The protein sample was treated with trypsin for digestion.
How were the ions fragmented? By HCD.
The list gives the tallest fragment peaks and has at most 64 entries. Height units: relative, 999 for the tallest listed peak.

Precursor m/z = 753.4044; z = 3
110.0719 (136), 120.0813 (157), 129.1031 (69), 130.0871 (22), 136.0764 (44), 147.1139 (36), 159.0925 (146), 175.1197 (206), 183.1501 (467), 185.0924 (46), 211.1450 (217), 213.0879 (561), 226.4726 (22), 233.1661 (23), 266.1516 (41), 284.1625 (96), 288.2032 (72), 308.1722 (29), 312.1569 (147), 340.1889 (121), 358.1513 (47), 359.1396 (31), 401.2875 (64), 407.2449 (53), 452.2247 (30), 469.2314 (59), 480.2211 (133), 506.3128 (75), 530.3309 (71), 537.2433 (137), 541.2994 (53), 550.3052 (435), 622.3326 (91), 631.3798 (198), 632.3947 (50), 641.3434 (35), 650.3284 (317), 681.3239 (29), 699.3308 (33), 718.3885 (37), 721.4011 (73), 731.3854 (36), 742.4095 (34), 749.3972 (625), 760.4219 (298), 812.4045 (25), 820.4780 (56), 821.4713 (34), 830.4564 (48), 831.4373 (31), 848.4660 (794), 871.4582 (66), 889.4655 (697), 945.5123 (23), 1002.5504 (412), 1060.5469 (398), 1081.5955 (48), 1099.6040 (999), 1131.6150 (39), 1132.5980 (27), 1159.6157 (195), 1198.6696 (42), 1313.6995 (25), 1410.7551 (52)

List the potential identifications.
1. DAGVHGLVVPDVPLEETEILR - 99%

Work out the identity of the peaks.
110.0719 [immonium H] | 175.1197 [y1] | 183.1501 [internal-PL-CO] | 185.0924 [internal-PD-CO] | 211.1450 [internal-PL] | 213.0879 [internal-PD] | 288.2032 [y2] | 308.1722 [internal-HGL] | 312.1569 [internal-VPD] | 340.1889 [internal-PLE] | 401.2875 [y3] | 407.2449 [internal-VHGL] | 452.2247 [a5] | 469.2314 [internal-PLEE] | 480.2211 [b5] | 530.3309 [y4] | 537.2433 [b6] | 541.2994 [y9-H2O++] | 550.3052 [y9++] | 622.3326 [a7] | 631.3798 [y5] | 650.3284 [b7] | 721.4011 [a8] | 731.3854 [b8-H2O] | 742.4095 [y6-H2O] | 749.3972 [b8] | 760.4219 [y6] | 830.4564 [b9-H2O] | 848.4660 [b9] | 871.4582 [y7-H2O] | 889.4655 [y7] | 945.5123 [b10] | 1002.5504 [y8] | 1060.5469 [b11] | 1081.5955 [y9-H2O] | 1099.6040 [y9] | 1131.6150 [a12] | 1159.6157 [b12] | 1198.6696 [y10] | 1313.6995 [y11] | 1410.7551 [y12]